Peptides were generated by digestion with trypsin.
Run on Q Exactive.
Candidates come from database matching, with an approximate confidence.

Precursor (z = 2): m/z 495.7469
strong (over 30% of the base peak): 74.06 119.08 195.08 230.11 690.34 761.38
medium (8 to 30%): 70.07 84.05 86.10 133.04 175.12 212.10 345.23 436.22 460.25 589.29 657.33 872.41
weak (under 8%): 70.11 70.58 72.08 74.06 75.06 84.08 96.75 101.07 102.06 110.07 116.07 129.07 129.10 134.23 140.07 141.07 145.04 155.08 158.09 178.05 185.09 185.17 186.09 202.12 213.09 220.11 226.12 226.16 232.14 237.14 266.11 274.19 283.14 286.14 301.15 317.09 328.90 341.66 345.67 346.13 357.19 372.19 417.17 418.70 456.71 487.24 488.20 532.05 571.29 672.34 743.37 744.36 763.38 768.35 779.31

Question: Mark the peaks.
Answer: 72.08 [immonium V], 74.06 [a1], 84.05 [immonium E-H2O], 101.07 [immonium Q], 102.06 [immonium E], 158.09 [y1-NH3], 175.12 [y1], 202.12 [a2], 212.10 [b2-H2O], 213.09 [b2-NH3], 230.11 [b2], 274.19 [y2], 283.14 [b3-H2O], 286.14 [DAV internal], 301.15 [b3], 345.23 [y3], 345.67 [y6²⁺], 346.13 [TED internal], 372.19 [y7-H2O²⁺], 417.17 [ATED internal], 436.22 [y8-H2O²⁺], 460.25 [y4], 487.24 [parent-NH3²⁺], 571.29 [y5-H2O], 589.29 [y5], 672.34 [y6-H2O], 690.34 [y6], 743.37 [y7-H2O], 744.36 [y7-NH3], 761.38 [y7], 872.41 [y8-NH3]

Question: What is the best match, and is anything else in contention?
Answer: TQATEDAVR, very strong, 99%